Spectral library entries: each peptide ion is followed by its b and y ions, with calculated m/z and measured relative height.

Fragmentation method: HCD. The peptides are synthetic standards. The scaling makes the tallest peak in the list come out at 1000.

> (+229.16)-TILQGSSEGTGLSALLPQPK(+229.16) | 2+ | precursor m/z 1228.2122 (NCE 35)
> 331.218 | 120 b1
> 376.276 | 120 y1
> 444.302 | 190 b2
> 473.328 | 1000 y2
> 557.386 | 180 b3
> 601.387 | 30 y3
> 685.445 | 190 b4
> 698.440 | 820 y4
> 742.466 | 80 b5
> 811.524 | 170 y5
> 829.498 | 90 b6
> 916.530 | 60 b7
> 924.608 | 40 y6
> 995.645 | 30 y7
> 1045.573 | 130 b8
> 1082.677 | 50 y8
> 1102.594 | 70 b9
> 1203.642 | 80 b10
> 1252.783 | 30 y10
> 1260.663 | 90 b11
> 1373.747 | 100 b12
> 1410.852 | 30 y12
> 1460.779 | 90 b13
> 1531.817 | 130 b14
> 1626.926 | 20 y14
> 1644.901 | 180 b15
> 1757.985 | 160 b16
> 1770.980 | 20 y16
> 1983.096 | 20 b18

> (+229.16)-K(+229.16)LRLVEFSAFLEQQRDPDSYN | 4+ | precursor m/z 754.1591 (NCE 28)
> 133.061 | 580 y1
> 296.124 | 230 y2
> 383.156 | 20 y3
> 477.974 | 30 b8+++
> 501.653 | 90 b9+++
> 550.676 | 240 b10+++
> 561.744 | 20 y9++
> 588.371 | 170 b11+++
> 595.236 | 100 y5
> 599.408 | 30 b6++
> 631.385 | 150 b12+++
> 674.071 | 100 b13+++
> 710.263 | 30 y6
> 716.458 | 60 b8++
> 716.758 | 50 b14+++
> 751.977 | 370 b9++
> 768.791 | 260 b15+++
> 807.134 | 640 b16+++
> 825.511 | 570 b10++
> 839.484 | 40 b17+++
> 866.364 | 90 y7
> 877.827 | 610 b18+++
> 882.053 | 200 b11++
> 906.837 | 1000 b19+++
> 946.574 | 210 b12++
> 961.192 | 670 b20+++
> 994.422 | 60 y8
> 1010.603 | 30 b13++
> 1122.481 | 70 y9
> 1251.524 | 60 y10

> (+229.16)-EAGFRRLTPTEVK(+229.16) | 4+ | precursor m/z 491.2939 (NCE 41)
> 238.176 | 10 y2++
> 316.186 | 110 b6+++
> 359.213 | 130 b1
> 376.276 | 1000 y1
> 387.563 | 30 b8+++
> 395.724 | 30 b5++
> 401.747 | 20 y5++
> 419.914 | 20 b9+++
> 430.250 | 60 b2
> 452.271 | 20 y6++
> 453.596 | 40 b10+++
> 473.775 | 50 b6++
> 475.344 | 540 y2
> 487.271 | 270 b3
> 496.610 | 150 b11+++
> 529.633 | 40 b12+++
> 535.321 | 100 y12+++
> 604.387 | 260 y3
> 629.367 | 20 b9++
> 679.891 | 30 b10++
> 705.434 | 130 y4
> 744.412 | 100 b11++
> 793.946 | 40 b12++
> 802.487 | 80 y5

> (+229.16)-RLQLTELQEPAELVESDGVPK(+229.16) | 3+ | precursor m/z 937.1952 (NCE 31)
> 237.168 | 20 y2++
> 376.276 | 110 y1
> 386.271 | 30 b1
> 421.276 | 20 b5++
> 473.328 | 1000 y2
> 485.798 | 130 b6++
> 499.355 | 10 b2
> 542.340 | 70 b7++
> 572.397 | 30 y3
> 606.369 | 210 b8++
> 627.414 | 20 b3
> 629.418 | 150 y4
> 670.890 | 290 b9++
> 719.417 | 100 b10++
> 740.498 | 10 b4
> 744.445 | 50 y5
> 754.935 | 130 b11++
> 819.457 | 250 b12++
> 831.477 | 90 y6
> 875.999 | 60 b13++
> 925.533 | 10 b14++

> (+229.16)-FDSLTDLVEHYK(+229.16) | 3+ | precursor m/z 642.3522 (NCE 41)
> 338.703 | 190 y3++
> 376.276 | 580 y1
> 377.239 | 50 b1
> 492.266 | 200 b2
> 539.339 | 710 y2
> 579.298 | 310 b3
> 676.398 | 240 y3
> 692.382 | 160 b4
> 793.429 | 60 b5
> 805.441 | 160 y4
> 904.509 | 50 y5
> 908.456 | 1000 b6
> 1021.540 | 220 b7
> 1120.609 | 50 b8
> 1249.651 | 50 b9

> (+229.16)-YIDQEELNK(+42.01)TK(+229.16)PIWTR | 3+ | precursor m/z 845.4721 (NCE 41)
> 175.119 | 580 y1
> 276.167 | 140 y2
> 393.234 | 950 b1
> 462.246 | 210 y3
> 506.318 | 350 b2
> 515.324 | 70 y6++
> 565.848 | 50 y7++
> 575.330 | 40 y4
> 621.345 | 1000 b3
> 650.901 | 50 y8++
> 672.383 | 520 y5
> 707.922 | 40 y9++
> 749.403 | 280 b4
> 764.464 | 40 y10++
> 828.985 | 10 y11++
> 878.446 | 290 b5
> 932.017 | 30 b11++
> 957.536 | 40 y13++
> 1007.488 | 250 b6
> 1015.049 | 20 y14++
> 1029.641 | 60 y6
> 1120.572 | 70 b7
> 1130.688 | 110 y7
> 1180.649 | 20 b15++
> 1234.615 | 60 b8
> 1300.794 | 50 y8
> 1404.721 | 20 b9
> 1414.837 | 70 y9

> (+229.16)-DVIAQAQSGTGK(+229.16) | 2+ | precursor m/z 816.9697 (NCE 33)
> 345.197 | 780 b1
> 376.276 | 180 y1
> 433.297 | 350 y2
> 444.266 | 1000 b2
> 534.345 | 150 y3
> 538.799 | 10 y9++
> 557.350 | 1000 b3
> 591.366 | 370 y4
> 628.387 | 630 b4
> 678.398 | 540 y5
> 756.445 | 590 b5
> 806.457 | 400 y6
> 827.482 | 370 b6
> 877.494 | 510 y7
> 955.541 | 190 b7
> 1005.553 | 270 y8
> 1042.573 | 80 b8
> 1076.590 | 500 y9
> 1099.594 | 30 b9
> 1189.674 | 190 y10
> 1200.642 | 50 b10
> 1257.664 | 20 b11
> 1288.742 | 90 y11

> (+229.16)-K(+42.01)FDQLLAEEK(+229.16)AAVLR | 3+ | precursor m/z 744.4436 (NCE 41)
> 175.119 | 1000 y1
> 288.203 | 130 y2
> 331.689 | 120 b3++
> 387.271 | 80 y3
> 395.718 | 90 b4++
> 400.276 | 700 b1
> 443.805 | 150 y6++
> 452.260 | 90 b5++
> 458.309 | 90 y4
> 508.327 | 140 y7++
> 529.346 | 110 y5
> 547.344 | 210 b2
> 572.848 | 60 y8++
> 608.367 | 40 y9++
> 662.371 | 700 b3
> 664.909 | 70 y10++
> 721.451 | 40 y11++
> 785.480 | 90 y12++
> 790.430 | 560 b4
> 851.993 | 60 b10++
> 886.604 | 70 y6
> 887.511 | 60 b11++
> 903.514 | 280 b5
> 916.528 | 60 y14++
> 923.030 | 50 b12++
> 972.564 | 40 b13++
> 1015.646 | 90 y7
> 1016.598 | 130 b6
> 1087.635 | 40 b7
> 1144.689 | 70 y8
> 1215.726 | 150 y9
> 1328.810 | 90 y10
> 1441.894 | 30 y11

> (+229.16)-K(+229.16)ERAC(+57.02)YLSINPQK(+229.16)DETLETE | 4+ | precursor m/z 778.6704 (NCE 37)
> 148.060 | 460 y1
> 249.108 | 580 y2
> 378.151 | 20 y3
> 422.906 | 40 b6+++
> 436.790 | 40 b3++
> 460.600 | 60 b7+++
> 489.611 | 260 b8+++
> 491.235 | 20 y4
> 527.306 | 60 b9+++
> 552.323 | 10 b5++
> 565.320 | 380 b10+++
> 587.428 | 30 b1
> 597.671 | 30 b11+++
> 633.855 | 90 b6++
> 690.397 | 150 b7++
> 709.864 | 30 y10++
> 733.913 | 710 b8++
> 759.443 | 190 b13+++
> 790.455 | 400 b9++
> 797.786 | 350 b14+++
> 840.800 | 290 b15+++
> 847.477 | 1000 b10++
> 874.482 | 320 b16+++
> 912.177 | 140 b17+++
> 955.191 | 270 b18+++
> 960.032 | 30 b12++
> 1193.610 | 50 y8
> 1418.721 | 20 y10

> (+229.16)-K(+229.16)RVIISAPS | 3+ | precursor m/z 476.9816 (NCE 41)
> 203.103 | 1000 y2
> 274.140 | 10 y3
> 372.268 | 220 b2++
> 421.802 | 160 b3++
> 478.344 | 420 b4++
> 534.887 | 340 b5++
> 578.403 | 920 b6++
> 587.428 | 30 b1
> 613.921 | 90 b7++
> 955.682 | 60 b4
> 1155.798 | 10 b6

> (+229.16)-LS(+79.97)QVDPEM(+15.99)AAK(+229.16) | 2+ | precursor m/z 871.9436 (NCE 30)
> 343.254 | 450 b1
> 376.276 | 400 y1
> 446.244 | 40 y6++
> 447.313 | 190 y2
> 510.253 | 90 b2
> 518.350 | 190 y3
> 638.311 | 40 b3
> 665.385 | 120 y4
> 737.380 | 200 b4
> 852.407 | 780 b5
> 891.481 | 1000 y6
> 1006.508 | 150 y7
> 1078.502 | 30 b7
> 1105.576 | 60 y8
> 1225.537 | 30 b8
> 1233.635 | 70 y9